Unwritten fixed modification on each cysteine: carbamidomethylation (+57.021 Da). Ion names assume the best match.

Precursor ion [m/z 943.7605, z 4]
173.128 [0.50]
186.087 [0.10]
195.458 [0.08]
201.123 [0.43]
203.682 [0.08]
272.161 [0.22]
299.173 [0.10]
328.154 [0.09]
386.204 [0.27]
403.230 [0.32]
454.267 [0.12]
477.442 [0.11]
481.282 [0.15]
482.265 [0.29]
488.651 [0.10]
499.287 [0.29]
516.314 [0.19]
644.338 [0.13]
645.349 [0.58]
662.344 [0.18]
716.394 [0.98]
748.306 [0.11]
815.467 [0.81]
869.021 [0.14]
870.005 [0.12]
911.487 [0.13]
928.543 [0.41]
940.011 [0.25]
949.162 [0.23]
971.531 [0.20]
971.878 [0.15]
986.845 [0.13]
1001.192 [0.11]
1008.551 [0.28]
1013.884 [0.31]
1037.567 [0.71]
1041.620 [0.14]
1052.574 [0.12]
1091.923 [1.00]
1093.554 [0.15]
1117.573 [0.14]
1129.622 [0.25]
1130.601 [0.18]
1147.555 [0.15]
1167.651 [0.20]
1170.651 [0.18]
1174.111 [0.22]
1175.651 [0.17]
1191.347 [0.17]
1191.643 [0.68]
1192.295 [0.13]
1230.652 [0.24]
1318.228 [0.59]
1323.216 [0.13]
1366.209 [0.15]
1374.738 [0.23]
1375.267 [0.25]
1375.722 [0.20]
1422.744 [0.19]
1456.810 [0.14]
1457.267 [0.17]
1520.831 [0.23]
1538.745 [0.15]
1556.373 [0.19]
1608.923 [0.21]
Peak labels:
403.230,y5
516.314,y6
645.349,y7
716.394,y8
815.467,y9
928.543,y10
1041.620,y11
1170.651,y12
1608.923,y16
869.021,y17++
1175.651,y22++
1318.228,y25++
1374.738,y26++
1013.884,y28+++
1037.567,y29+++
1091.923,y30+++
1129.622,y31+++
201.123,b2
272.161,b3
386.204,b4
499.287,b5
662.344,b6
1422.744,b13
1366.209,b24++
481.282,b5-H2O
482.265,b5-NH3
644.338,b6-H2O
173.128,a2
186.087,int(AN)
299.173,int(LAN)
454.267,int(EVKP)
Candidate: SLANLYAQYLGQ[Deamidated]VFTHEVKPLEVEILVAELGAAGK
Conf.: 75%
Runners-up: SLANLYAQ[Deamidated]YLGQVFTHEVKPLEVEILVAELGAAGK (prob. 15%)
Source protein: Proteasome subunit alpha 2 (prcA2, A0A0D8FY35)
Residues: 98-132
Organism: Ferrimicrobium acidiphilum
Precursor neutral mass: 3771.013 Da

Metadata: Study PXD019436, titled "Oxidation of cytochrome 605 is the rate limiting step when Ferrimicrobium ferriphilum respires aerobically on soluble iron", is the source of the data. The biological source of the sample is Ferrimicrobium acidiphilum DSM 19497. Recorded for this sample: strain: DSM 19497; material: cells. Digest: trypsin. The mass spectrometer used was Orbitrap Fusion, with HCD as the fragmentation method.